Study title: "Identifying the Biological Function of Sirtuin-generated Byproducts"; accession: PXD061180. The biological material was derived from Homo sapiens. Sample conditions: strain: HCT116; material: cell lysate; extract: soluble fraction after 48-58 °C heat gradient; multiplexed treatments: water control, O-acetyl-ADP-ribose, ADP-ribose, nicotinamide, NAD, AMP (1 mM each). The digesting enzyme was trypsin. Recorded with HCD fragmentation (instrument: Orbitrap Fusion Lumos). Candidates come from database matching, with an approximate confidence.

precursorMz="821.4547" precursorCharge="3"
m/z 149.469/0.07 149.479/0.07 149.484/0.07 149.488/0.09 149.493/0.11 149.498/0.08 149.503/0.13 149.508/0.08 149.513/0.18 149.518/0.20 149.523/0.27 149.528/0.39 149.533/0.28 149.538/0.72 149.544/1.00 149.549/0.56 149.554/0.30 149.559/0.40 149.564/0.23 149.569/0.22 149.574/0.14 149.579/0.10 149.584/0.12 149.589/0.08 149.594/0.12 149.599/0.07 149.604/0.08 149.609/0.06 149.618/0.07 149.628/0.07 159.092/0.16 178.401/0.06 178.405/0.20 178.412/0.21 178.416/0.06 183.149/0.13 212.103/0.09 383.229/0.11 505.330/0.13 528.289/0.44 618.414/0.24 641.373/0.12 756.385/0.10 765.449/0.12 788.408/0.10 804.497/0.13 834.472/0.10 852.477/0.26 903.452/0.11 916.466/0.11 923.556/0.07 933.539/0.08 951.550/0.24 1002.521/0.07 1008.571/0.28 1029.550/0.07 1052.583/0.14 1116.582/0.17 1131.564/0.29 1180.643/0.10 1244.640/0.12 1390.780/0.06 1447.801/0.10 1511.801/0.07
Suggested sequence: (tmtpro)-SLLM(ox)SVGPIQSLQM(ox)LPQQR (0.99)
Formula: C100[13C]7H185N27[15N]2O32S2 | Calculated mass: 2461.3357 Da | Error: +2.6 ppm | Bonds covered: 13 of 18 | Protein's organism: Homo sapiens
Labelled peaks:
m/z 149.469/0.07 [unknown] 149.479/0.07 [unknown] 149.484/0.07 [unknown] 149.488/0.09 [unknown] 149.493/0.11 [unknown] 149.498/0.08 [unknown] 149.503/0.13 [unknown] 149.508/0.08 [unknown] 149.513/0.18 [unknown] 149.518/0.20 [unknown] 149.523/0.27 [unknown] 149.528/0.39 [unknown] 149.533/0.28 [unknown] 149.538/0.72 [unknown] 149.544/1.00 [unknown] 149.549/0.56 [unknown] 149.554/0.30 [unknown] 149.559/0.40 [unknown] 149.564/0.23 [unknown] 149.569/0.22 [unknown] 149.574/0.14 [unknown] 149.579/0.10 [unknown] 149.584/0.12 [unknown] 149.589/0.08 [unknown] 149.594/0.12 [unknown] 149.599/0.07 [unknown] 149.604/0.08 [unknown] 149.609/0.06 [unknown] 149.618/0.07 [unknown] 149.628/0.07 [unknown] 159.092/0.16 [unknown] 178.401/0.06 [unknown] 178.405/0.20 [unknown] 178.412/0.21 [unknown] 178.416/0.06 [unknown] 183.149/0.13 [unknown] 212.103/0.09 [unknown] 383.229/0.11 [unknown] 505.330/0.13 [b2] 528.289/0.44 [y4] 618.414/0.24 [b3] 641.373/0.12 [y5] 756.385/0.10 [unknown] 765.449/0.12 [b4] 788.408/0.10 [y6] 804.497/0.13 [unknown] 834.472/0.10 [b5-H2O] 852.477/0.26 [b5] 903.452/0.11 [unknown] 916.466/0.11 [y7] 923.556/0.07 [a6] 933.539/0.08 [b6-H2O] 951.550/0.24 [b6] 1002.521/0.07 [unknown] 1008.571/0.28 [b7] 1029.550/0.07 [y8] 1052.583/0.14 [y9-CH4SO] 1116.582/0.17 [y9] 1131.564/0.29 [unknown] 1180.643/0.10 [y10-CH4SO] 1244.640/0.12 [y10] 1390.780/0.06 [y12-CH4SO] 1447.801/0.10 [y13-CH4SO] 1511.801/0.07 [y13]